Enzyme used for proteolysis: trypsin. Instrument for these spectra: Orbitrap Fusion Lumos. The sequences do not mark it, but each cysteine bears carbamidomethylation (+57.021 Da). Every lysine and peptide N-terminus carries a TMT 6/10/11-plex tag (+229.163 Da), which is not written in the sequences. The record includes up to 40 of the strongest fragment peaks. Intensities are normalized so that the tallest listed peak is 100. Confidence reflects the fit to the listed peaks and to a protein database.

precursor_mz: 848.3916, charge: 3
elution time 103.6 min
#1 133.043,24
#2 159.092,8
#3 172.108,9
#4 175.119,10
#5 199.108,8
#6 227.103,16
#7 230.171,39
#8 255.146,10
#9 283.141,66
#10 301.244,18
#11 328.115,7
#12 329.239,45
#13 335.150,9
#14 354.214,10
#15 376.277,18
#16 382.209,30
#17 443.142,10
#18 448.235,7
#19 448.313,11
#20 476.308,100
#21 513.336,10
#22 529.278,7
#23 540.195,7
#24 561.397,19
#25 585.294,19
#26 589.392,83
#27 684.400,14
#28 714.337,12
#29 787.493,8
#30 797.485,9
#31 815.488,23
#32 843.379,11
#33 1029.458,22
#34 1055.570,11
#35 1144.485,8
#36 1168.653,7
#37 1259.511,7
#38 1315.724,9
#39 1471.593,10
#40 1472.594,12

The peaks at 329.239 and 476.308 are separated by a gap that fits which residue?
The observed gap, 147.069, agrees with the residue mass of phenylalanine (F), 147.068.

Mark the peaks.
175.119 y1 +R, 335.150 y2 +C, 448.235 y3 +L, 585.294 y4 +H, 714.337 y5 +E, 843.379 y6 +E, 1029.458 y7 +W, 1144.485 y8 +D, 1259.511 y9 +D, 1471.593 y11 +PD, 329.239 b1 +V, 476.308 b2 +F, 589.392 b3 +I, 815.488 b5 +PE, 797.485 b5-H2O, 301.244 a1, 448.313 a2, 561.397 a3, 787.493 a5, 199.108 int. PE-CO, 227.103 int. PE, 328.115 int. PDD, 443.142 int. PDDD, 540.195 int. PPDDD, 133.043 imm C(cam), 159.092 imm W, 230.171 cleaved tag, 1472.594 y11 13C

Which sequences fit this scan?
1) VFIPECPPDDDWEEHLCR (near certain)

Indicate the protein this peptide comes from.
ATP-dependent 6-phosphofructokinase, muscle type (Pfkm, P47857), residues 228 to 245.

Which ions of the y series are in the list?
y1, y2, y3, y4, y5, y6, y7, y8, y9 and y11.

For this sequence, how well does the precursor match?
A theoretical m/z of 848.3893 puts the error at +2.7 ppm.

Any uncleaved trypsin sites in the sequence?
No missed sites.